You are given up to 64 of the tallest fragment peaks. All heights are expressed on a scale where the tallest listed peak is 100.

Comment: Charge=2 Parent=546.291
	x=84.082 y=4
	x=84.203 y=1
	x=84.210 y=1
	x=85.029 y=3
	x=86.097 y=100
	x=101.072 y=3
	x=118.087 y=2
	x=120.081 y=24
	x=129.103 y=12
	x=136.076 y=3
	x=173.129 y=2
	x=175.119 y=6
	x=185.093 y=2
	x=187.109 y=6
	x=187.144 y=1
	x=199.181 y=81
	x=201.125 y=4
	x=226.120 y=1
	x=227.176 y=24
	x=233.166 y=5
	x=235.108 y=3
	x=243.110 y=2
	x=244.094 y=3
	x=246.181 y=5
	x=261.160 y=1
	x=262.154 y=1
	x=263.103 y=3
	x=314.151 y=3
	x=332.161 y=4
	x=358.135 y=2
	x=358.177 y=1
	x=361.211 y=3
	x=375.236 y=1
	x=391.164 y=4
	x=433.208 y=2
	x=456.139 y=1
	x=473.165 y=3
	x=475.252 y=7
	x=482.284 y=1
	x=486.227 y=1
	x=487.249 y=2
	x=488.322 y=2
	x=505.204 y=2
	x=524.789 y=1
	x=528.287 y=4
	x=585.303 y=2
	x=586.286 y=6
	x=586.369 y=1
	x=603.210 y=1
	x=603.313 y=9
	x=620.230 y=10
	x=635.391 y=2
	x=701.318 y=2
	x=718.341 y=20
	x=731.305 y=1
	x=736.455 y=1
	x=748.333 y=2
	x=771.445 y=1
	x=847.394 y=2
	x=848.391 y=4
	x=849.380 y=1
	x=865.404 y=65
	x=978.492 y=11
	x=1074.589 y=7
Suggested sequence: LLFDQNDKV (firm)
Chemical formula: C49H78N12O16; Share of listed intensity explained: 81%; Bonds covered: 8 of 8; Species: Homo sapiens; Neutral mass: 1090.567 Da
Peak assignments: 84.082: imm. K-NH3, 86.097: imm. L/I, 101.072: imm. Q, 118.087: y1, 120.081: imm. F, 199.181: a2, 227.176: b2, 233.166: int LF-CO, 235.108: int FD-CO, 243.110: int QN, 244.094: int DQ, 246.181: y2, 261.160: int LF, 263.103: int FD, 358.135: int DQN, 361.211: y3, 391.164: int FDQ, 433.208: y7²⁺, 473.165: int DQND, 475.252: y4, 505.204: int FDQN, 585.303: y5-H2O, 586.286: y5-NH3, 603.313: y5, 701.318: y6-NH3, 718.341: y6, 847.394: y7-H2O, 848.391: y7-NH3, 865.404: y7, 978.492: y8

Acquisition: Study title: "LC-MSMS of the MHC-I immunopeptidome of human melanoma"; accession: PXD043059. In terms of species, the sample is from Homo sapiens. Experimental condition: extract: MHC class I immunoprecipitated peptides. Digestion protocol: none (no protease). Instrument: orbitrap.